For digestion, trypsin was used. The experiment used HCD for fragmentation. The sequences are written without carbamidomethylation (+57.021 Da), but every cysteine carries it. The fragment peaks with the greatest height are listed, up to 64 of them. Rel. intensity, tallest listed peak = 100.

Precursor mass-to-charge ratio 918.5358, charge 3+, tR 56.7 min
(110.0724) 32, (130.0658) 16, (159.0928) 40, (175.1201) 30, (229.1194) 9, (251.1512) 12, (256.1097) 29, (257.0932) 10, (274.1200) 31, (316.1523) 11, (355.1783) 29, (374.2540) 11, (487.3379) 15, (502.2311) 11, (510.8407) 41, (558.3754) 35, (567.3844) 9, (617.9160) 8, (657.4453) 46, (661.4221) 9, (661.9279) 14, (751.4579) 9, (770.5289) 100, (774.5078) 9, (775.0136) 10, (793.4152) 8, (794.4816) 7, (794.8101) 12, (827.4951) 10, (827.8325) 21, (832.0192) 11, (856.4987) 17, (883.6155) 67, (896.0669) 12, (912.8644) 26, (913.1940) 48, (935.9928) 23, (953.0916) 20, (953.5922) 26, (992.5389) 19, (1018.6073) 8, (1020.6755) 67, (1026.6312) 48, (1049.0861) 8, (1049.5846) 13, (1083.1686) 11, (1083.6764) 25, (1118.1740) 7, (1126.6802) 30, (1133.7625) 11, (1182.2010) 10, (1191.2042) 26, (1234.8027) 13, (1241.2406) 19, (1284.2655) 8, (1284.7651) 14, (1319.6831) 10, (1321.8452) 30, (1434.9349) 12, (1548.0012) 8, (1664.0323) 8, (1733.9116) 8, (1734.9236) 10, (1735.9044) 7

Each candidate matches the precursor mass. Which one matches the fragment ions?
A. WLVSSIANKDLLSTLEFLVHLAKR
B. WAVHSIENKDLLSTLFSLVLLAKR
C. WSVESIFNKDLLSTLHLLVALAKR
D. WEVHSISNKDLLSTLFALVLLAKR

Selected: C, WSVESIFNKDLLSTLHLLVALAKR.

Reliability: high, 99%
Fragment assignments: immonium H 110.0724, immonium W 159.0928, y1+ 175.1201, internal-VE 229.1194, internal-LH 251.1512, b2-H2O+ 256.1097, b2+ 274.1200, internal-SVE 316.1523, b3-H2O+ 355.1783, y3+ 374.2540, y4+ 487.3379, b4+ 502.2311, y9++ 510.8407, y5+ 558.3754, y10++ 567.3844, y11++ 617.9160, y6+ 657.4453, y12++ 661.4221, y12++ M+1 661.9279, y7+ 770.5289, y14++ 774.5078, y14++ M+1 775.0136, y22+++ 827.4951, y22+++ M+1 827.8325, y15++ 832.0192, y8+ 883.6155, y16++ 896.0669, prec-NH3+++ 912.8644, prec-NH3+++ M+1 913.1940, b16++ 935.9928, y17++ 953.0916, y17++ M+1 953.5922, b17++ 992.5389, y9+ 1020.6755, y18++ 1026.6312, b18++ 1049.0861, b18++ M+1 1049.5846, y19++ 1083.1686, y19++ M+1 1083.6764, y20-NH3++ 1118.1740, y20++ 1126.6802, y10+ 1133.7625, y21-H2O++ 1182.2010, y21++ 1191.2042, y11+ 1234.8027, y23++ 1284.2655, y23++ M+1 1284.7651, b11+ 1319.6831, y12+ 1321.8452, y13+ 1434.9349, y14+ 1548.0012, b15+ 1733.9116, b15+ M+1 1734.9236